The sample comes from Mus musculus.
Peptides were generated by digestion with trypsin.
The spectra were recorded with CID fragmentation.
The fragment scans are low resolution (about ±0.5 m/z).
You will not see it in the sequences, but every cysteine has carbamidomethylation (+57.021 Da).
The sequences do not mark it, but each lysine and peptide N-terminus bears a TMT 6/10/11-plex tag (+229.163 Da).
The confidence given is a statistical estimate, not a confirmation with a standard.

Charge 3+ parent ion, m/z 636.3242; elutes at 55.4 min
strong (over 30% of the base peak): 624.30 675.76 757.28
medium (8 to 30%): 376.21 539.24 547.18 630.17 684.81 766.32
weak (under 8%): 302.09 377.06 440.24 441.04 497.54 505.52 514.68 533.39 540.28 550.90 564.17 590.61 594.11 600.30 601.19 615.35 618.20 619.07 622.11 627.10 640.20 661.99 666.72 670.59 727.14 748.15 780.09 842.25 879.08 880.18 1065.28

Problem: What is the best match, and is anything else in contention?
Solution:
1. NSYWVGEDSTYK	confident

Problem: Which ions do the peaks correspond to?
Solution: b11-18^2 = 757.28; b10-18^2 = 675.76; y2 = 539.24; y1 = 376.21; b10^2 = 684.81; b11^2 = 766.32; parent-18^3 = 630.17; b7^2 = 533.39; y3 = 640.20; b4 = 780.09; y2 13C = 540.28; y1 13C = 377.06; b8^2 = 590.61; y4 = 727.14; b3 = 594.11; y8^2 = 564.17; y7^2 = 514.68; b7 = 1065.28

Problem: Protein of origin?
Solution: Large ribosomal subunit protein eL15 (Rpl15, Q9CZM2), residues 117 to 128.

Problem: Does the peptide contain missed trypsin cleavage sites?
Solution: There are none.

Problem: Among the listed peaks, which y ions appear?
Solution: y1, y2, y3, y4, y7 and y8.

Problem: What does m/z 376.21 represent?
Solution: The ion at m/z 376.21 is y1, corresponding to the last residue (K), charge 1+.